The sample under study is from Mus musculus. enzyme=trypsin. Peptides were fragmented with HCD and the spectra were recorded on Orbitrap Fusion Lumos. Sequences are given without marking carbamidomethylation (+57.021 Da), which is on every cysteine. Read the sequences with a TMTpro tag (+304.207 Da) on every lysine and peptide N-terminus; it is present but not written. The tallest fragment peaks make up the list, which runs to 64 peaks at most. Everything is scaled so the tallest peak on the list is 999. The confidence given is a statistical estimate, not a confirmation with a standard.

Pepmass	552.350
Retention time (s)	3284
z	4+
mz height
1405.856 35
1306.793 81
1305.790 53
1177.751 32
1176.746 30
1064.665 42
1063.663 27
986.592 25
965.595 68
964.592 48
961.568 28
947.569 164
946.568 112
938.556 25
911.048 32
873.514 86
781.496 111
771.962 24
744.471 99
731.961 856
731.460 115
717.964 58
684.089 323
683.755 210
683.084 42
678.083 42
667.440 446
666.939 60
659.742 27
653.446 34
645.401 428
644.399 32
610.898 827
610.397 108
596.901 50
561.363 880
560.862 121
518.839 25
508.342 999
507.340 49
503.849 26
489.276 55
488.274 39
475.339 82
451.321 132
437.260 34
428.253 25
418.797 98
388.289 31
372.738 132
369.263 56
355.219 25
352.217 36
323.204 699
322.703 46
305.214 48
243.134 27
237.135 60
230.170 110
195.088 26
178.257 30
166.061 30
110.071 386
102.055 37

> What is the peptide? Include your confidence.
KVLGDVIEVHGK
Confidence: firm

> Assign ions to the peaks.
508.342: y2, 561.363: b5++, 731.961: b8++, 610.898: b6++, 323.204: y3++, 667.440: b7++, 645.401: y3, 110.071: imm H, 451.321: y1, 372.738: y4++, 781.496: b9++, 744.471: y4, 418.797: b2++, 873.514: y5, 475.339: b3++, 237.135: int. VH, 369.263: b1++, 305.214: tag ion, 102.055: imm E, 437.260: y5++, 243.134: int. IE, 195.088: int. HG, 503.849: b4++, 986.592: y6, 428.253: y5-H2O++

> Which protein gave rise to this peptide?
Alpha-crystallin B chain (Cryab, P23927), residues 92 to 103.

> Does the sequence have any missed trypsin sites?
1, on the C-terminal side of K1.

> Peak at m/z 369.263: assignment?
Assignment for m/z 369.263: b1++, i.e. the first residue (K), charge 2+.

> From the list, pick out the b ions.
b1, b2, b3, b4, b5, b6, b7, b8 and b9.